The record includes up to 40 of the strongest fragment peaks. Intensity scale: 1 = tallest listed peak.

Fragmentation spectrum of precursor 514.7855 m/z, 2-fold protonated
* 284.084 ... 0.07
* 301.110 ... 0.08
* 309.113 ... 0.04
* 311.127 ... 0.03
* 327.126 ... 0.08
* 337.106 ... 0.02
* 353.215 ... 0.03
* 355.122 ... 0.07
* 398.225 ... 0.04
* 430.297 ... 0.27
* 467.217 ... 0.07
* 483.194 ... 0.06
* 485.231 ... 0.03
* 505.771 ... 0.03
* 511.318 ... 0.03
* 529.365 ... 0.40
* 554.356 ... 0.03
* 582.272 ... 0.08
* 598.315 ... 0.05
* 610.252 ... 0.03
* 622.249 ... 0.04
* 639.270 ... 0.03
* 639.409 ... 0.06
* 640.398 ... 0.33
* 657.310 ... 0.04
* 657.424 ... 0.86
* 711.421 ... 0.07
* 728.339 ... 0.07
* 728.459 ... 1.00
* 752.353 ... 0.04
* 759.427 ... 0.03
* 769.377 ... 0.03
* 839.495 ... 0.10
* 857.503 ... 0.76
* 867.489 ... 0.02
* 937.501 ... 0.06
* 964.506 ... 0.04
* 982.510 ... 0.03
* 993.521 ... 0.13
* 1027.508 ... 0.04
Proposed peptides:
  GNEAQVGLIK, probability 99%
Mods: none
Calculated monoisotopic mass: 1027.5662 Da
Precursor error: -9.5 ppm
Share of listed intensity explained: 76%
From protein: 14-3-3 domain-containing protein (PDIGIT_LOCUS12876, A0A9W4UN16)
Location: 73-82
Species: Periconia digitata
Order not shown by the fragments: G1-N2, G7-L8, I9-K10
Matched peaks: 728.459 y7, 657.424 y6, 857.503 y8, 529.365 y5, 640.398 y6-17, 430.297 y4, 839.495 y8-18, 301.110 b3, 284.084 b3-17, 355.122 b4-17, 752.353 b8-17, 639.270 b7-17, 769.377 b8

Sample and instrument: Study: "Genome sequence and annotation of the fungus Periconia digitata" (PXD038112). The sample is from Periconia digitata. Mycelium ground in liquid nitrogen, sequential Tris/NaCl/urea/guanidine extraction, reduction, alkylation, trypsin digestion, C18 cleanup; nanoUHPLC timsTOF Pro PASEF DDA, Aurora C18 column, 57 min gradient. Recorded for this sample: strain: Y3 (CNCM I-4278); material: mycelium. Peptides were generated by digestion with trypsin. These spectra were measured on timsTOF Pro.